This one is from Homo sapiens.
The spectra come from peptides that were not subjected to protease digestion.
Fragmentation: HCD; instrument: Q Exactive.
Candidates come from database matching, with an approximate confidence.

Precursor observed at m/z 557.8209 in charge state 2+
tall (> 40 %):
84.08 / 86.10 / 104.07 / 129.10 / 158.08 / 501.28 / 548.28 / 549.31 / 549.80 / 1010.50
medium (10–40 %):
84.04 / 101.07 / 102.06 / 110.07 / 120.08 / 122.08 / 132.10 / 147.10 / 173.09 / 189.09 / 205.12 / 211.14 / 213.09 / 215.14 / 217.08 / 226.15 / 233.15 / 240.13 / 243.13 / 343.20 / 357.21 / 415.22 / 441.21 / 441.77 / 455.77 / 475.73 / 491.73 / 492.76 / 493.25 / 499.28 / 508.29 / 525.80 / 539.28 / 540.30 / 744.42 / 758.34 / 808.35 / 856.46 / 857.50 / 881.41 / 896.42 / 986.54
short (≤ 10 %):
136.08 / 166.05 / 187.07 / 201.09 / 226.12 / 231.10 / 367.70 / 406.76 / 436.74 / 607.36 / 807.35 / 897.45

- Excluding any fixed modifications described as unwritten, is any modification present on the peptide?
  No, none to report.

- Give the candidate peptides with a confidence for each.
  KELHRFVSV, high

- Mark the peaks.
  Imm-E-H2O 84.04; Imm-K-NH3 84.08; Imm-L/I 86.10; Imm-E 102.06; Imm-H 110.07; Imm-F 120.08; y2 205.12; b2-H2O 240.13; b7 2+ 455.77; b8 2+ 499.28; b4 508.29; internal HRFV 540.30; precursor-NH3 2+ 549.31; y6 744.42; y7 857.50; y8 986.54

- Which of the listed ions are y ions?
  y2, y6, y7 and y8.

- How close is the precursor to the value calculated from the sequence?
  The error is -2.0 ppm, given a calculated m/z of 557.8220.